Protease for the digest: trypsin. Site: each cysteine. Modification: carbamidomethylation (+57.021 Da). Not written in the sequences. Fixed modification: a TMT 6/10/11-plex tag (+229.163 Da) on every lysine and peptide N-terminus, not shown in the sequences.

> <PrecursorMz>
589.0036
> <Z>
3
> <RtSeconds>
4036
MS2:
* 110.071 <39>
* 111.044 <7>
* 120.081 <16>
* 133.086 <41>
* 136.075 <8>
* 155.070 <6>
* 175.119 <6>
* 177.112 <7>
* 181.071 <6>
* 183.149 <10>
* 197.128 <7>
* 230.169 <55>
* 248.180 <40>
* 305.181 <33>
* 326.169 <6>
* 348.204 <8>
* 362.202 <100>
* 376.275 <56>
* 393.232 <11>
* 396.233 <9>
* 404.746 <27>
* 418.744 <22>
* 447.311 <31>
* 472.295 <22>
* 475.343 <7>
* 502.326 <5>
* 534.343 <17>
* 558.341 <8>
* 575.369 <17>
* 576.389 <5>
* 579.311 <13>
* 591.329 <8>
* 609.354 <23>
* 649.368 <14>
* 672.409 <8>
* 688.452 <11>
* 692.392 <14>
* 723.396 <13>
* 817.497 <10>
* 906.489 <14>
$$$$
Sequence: YWLVDPLDGTK [99%]
PTMs: only the fixed ones
Chemical formula: C78[13C]8H131N15[15N]2O22
Error: +1.5 ppm
Share of listed intensity explained: 28%
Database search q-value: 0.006
Measured neutral mass: 1763.989 Da
Identified fragments: y1 376.275, y3 534.343, y4 649.368, y9(3+) 396.233, b1 393.232, b2 579.311, b3 692.392, b5 906.489, imm. Y 136.075, whole tag 230.169
Probable co-eluting peptide: LEHNIIELQAK/3 at m/z 589.36, with y2 447.311, b2 472.295, y3 575.369, b3 609.354, y4 688.452, b4 723.396, y5 817.497